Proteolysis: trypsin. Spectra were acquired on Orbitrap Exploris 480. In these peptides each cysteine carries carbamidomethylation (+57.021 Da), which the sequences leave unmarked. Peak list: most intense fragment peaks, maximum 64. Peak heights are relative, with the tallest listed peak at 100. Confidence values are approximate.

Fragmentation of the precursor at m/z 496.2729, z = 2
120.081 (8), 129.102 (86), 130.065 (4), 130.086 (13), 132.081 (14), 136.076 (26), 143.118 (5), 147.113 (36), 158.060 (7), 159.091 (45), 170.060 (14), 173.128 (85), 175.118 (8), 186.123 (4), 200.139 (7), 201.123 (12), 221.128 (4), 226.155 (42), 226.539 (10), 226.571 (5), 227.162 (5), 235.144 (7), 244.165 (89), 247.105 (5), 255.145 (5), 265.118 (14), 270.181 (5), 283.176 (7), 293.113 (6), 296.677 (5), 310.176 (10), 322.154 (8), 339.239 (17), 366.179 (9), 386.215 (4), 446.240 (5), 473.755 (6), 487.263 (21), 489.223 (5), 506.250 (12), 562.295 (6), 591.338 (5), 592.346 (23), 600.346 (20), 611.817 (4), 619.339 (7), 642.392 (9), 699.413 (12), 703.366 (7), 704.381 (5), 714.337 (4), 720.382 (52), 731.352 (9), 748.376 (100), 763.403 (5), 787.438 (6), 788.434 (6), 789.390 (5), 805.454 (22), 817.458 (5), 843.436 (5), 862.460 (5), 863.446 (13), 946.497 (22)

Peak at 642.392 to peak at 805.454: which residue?
The residue mass of tyrosine (Y) is 163.063, which matches the gap of 163.062.

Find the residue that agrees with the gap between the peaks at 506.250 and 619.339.
The distance between the peaks is 113.089, which fits the residue mass of leucine or isoleucine (L/I), 113.084.

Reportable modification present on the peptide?
No.

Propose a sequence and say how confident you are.
1. WYRLEPK (99%)

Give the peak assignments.
y1: 147.113
y2: 244.165
y5: 642.392
y6: 805.454
b3: 506.250
b4: 619.339
b5: 748.376
y1-H2O: 129.102
y1-NH3: 130.086
y2-H2O: 226.155
y6-H2O: 787.438
y6-NH3: 788.434
b3-NH3: 489.223
b5-NH3: 731.352
b5-NH3++: 366.179
a2: 322.154
a4: 591.338
a5: 720.382
precursor-H2O++: 487.263
int YRLE: 562.295
immonium Y: 136.076
immonium W: 159.091

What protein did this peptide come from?
DUF1015 domain-containing protein (Ferpe_0324, H9UAC2), residues 302 to 308.

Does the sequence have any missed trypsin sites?
1 (after R3).